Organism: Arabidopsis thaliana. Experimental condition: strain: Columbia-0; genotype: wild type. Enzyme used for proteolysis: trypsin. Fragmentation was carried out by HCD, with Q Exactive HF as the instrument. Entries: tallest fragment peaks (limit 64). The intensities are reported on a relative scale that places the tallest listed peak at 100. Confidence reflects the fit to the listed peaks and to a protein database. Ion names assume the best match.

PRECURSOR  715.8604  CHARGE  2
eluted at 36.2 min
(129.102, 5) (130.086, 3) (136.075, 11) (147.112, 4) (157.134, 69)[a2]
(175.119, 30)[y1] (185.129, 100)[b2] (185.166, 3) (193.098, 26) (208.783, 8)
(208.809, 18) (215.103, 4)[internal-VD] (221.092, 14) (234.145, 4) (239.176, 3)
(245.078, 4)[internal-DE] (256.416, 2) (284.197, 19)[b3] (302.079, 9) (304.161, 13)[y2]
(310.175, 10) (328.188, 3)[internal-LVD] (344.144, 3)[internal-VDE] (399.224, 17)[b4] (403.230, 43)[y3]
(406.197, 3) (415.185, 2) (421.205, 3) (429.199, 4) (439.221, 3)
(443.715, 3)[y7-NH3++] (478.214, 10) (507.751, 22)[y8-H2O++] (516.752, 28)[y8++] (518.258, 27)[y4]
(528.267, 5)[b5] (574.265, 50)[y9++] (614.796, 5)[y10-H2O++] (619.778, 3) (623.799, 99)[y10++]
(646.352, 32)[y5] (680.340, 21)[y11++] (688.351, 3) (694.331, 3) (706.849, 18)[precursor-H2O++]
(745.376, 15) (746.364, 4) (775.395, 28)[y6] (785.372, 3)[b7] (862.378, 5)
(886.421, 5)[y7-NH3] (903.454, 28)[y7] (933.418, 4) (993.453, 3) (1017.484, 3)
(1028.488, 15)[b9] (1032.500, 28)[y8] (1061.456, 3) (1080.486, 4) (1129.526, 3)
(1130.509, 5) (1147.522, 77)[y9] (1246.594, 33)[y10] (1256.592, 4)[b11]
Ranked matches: {"ALVDEQEKDVER": "99%"}
Monoisotopic mass: 1429.7049 Da | Cleavages seen: 11 of 11 | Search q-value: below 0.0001 | Order not fixed by the main ion series: none
Likely co-fragmented peptide: GYESTM[Oxidation]GPIDESK (2+, m/z 715.31): y1 (147.112) | b2 (221.092) | y2 (234.145) | y4 (478.214) | y6 (688.351) | y7 (745.376) | y9 (993.453) | y10 (1080.486)